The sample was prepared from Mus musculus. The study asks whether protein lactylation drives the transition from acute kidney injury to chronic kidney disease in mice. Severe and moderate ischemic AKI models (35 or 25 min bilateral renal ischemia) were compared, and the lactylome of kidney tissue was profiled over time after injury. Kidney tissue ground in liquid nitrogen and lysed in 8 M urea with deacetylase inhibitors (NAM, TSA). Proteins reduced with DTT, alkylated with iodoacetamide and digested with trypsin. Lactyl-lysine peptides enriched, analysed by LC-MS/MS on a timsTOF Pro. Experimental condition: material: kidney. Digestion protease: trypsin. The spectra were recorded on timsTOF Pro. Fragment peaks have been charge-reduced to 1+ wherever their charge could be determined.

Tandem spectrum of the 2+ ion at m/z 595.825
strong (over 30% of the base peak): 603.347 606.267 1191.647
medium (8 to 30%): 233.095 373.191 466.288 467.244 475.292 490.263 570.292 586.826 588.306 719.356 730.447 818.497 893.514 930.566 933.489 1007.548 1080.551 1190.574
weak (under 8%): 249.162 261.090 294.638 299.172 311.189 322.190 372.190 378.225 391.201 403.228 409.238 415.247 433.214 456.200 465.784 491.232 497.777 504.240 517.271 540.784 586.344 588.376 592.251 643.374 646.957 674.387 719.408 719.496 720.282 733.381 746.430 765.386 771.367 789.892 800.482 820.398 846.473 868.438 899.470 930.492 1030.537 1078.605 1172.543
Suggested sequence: EMLK(hib)LSEVR [90%]
Modified residues: hydroxyisobutyrylation on K4
Chemical formula: C51H91N13O17S
Backbone bonds with an ion: 5 of 8
Organism: Mus musculus
Neutral mass: 1189.635 Da
Annotation: 233.095 is a2; 261.090 is b2; 403.228 is y3; 409.238 is y6^2; 465.784 is y7^2; 490.263 is y4; 570.292 is b4-18; 586.826 is precursor-18^2; 588.306 is b4; 603.347 is y5; 930.566 is y7